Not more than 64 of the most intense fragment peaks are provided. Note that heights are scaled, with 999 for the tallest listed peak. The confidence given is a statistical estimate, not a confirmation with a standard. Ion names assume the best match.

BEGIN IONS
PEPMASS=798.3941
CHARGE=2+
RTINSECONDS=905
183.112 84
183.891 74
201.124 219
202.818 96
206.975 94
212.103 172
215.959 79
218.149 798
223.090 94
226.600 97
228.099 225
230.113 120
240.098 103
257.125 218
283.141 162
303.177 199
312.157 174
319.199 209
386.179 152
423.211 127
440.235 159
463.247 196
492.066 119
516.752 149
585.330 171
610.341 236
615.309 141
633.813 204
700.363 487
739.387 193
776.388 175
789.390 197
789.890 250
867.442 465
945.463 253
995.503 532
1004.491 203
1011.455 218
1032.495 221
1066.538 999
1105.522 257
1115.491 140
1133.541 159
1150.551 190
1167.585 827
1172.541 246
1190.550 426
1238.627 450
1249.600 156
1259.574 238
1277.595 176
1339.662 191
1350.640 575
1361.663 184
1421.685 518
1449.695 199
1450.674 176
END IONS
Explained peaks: y9 = 1066.538, y10 = 1167.585, y8 = 995.503, b14 = 1421.685, y7 = 867.442, y11 = 1238.627, p-NH3++ = 789.890, y5 = 610.341, b3 = 257.125, y2 = 303.177, y13-H2O = 1449.695, p-H2O++ = 789.390, y6 = 739.387, y12 = 1339.662, y10-NH3 = 1150.551, internal QT-H2O = 212.103, y3 = 440.235, y3-NH3 = 423.211, internal QT = 230.113, b3-NH3 = 240.098
Matches:
1) GAQTATAQQEAVHQR (confident, 99%)
Share of listed intensity explained: 45%
Measured neutral mass: 1594.774 Da
Order not shown by the fragments: G1-Q3, A11-V12
Likely interfering peptide: LSEVRDSTGSTGSTAK [z=2] - b2 = 201.124, y2 = 218.149, y3 = 319.199, y5 = 463.247, b6 = 700.363, b9 = 945.463, y11 = 1011.455, b10 = 1032.495, b11 = 1133.541, b13 = 1277.595

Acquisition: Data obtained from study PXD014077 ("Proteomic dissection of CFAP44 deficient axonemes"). Source species: Leishmania mexicana MHOM/GT/2001/U1103. Experimental condition: strain: MHOM/GT/2001/U1103 Cas9 T7; material: flagellar skeletons (axonemes) of promastigotes; genotype: parental (Cas9 T7); extract: detergent- and salt-insoluble flagellar skeleton fraction. Proteolysis was carried out with trypsin. Fragmentation: HCD; instrument: Q Exactive.